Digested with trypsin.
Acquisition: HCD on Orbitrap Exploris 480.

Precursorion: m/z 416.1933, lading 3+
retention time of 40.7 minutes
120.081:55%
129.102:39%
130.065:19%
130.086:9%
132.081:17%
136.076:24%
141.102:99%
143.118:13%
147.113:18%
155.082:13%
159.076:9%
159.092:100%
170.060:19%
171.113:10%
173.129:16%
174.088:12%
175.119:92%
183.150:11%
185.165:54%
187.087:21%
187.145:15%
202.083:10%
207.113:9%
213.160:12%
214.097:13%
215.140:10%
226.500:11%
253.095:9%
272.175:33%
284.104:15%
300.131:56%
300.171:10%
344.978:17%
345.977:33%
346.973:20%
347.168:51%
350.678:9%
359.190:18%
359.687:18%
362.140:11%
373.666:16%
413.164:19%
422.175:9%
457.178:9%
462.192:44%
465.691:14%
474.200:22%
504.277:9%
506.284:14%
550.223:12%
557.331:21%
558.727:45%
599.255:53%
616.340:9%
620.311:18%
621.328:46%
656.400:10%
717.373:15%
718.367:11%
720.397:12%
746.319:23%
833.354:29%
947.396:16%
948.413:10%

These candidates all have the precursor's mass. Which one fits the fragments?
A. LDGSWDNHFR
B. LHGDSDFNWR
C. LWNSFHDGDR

C; LWNSFHDGDR. The number of matched b and y ions is 1 for A, 1 for B and 12 for C.

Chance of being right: 99%
Fragment ions:
| m/z | ion |
|---|---|
| 175.119 | y1 |
| 347.168 | y3 |
| 174.088 | y3^2 |
| 462.192 | y4 |
| 599.255 | y5 |
| 300.131 | y5^2 |
| 746.319 | y6 |
| 373.666 | y6^2 |
| 833.354 | y7 |
| 947.396 | y8 |
| 474.200 | y8^2 |
| 300.171 | b2 |
| 465.691 | y8-NH3^2 |
| 558.727 | y9-NH3^2 |
| 272.175 | a2 |
| 202.083 | int(NS) |
| 253.095 | int(HD) |
| 120.081 | imm. F |
| 159.092 | imm. W |